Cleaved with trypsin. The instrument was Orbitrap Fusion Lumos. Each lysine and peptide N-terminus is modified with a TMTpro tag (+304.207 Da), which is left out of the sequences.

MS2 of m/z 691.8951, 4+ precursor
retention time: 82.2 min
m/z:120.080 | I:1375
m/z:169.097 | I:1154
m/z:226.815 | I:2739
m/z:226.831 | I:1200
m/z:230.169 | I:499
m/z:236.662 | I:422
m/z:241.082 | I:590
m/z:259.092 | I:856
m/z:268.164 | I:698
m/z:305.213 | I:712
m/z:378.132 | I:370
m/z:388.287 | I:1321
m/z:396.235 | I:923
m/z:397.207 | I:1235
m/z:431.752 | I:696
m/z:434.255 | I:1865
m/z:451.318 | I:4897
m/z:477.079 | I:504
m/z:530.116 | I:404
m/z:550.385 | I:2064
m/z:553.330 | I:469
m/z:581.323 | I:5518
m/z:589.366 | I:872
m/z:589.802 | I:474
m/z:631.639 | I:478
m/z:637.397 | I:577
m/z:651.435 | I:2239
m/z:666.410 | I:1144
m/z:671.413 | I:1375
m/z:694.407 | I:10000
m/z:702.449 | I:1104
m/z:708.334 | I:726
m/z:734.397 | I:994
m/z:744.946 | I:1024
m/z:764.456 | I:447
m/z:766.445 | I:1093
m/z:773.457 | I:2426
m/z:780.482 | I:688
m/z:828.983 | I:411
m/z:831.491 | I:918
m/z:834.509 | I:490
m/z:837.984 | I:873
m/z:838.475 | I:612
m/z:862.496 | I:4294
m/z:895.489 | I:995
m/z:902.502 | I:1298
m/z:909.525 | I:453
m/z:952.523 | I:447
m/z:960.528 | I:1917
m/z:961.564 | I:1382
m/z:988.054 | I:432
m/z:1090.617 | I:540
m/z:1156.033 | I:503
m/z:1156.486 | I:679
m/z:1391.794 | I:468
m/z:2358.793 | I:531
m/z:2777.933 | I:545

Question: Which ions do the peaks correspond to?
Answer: b3 (694.407), b2 (581.323), y1 (451.318), b5 (862.496), y8++ (773.457), y3 (651.435), y2 (550.385), b1 (434.255), b6 (961.564), immonium F (120.080), y6++ (671.413), y10++ (902.502), internal-PAVE (397.207), internal-PA (169.097), a3 (666.410), y7++ (744.946), y9++ (837.984), internal-EE (259.092), intact tag (305.213), internal-PAV (268.164), y4 (780.482), internal-EE-H2O (241.082), internal-GFK (637.397), a2 (553.330), y5 (909.525), y8-H2O++ (764.456)

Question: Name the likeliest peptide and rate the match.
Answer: EFIPAVEEGFKEQ[+0.9840]TVK (prob. 99%)

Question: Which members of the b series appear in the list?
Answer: b1, b2, b3, b5 and b6.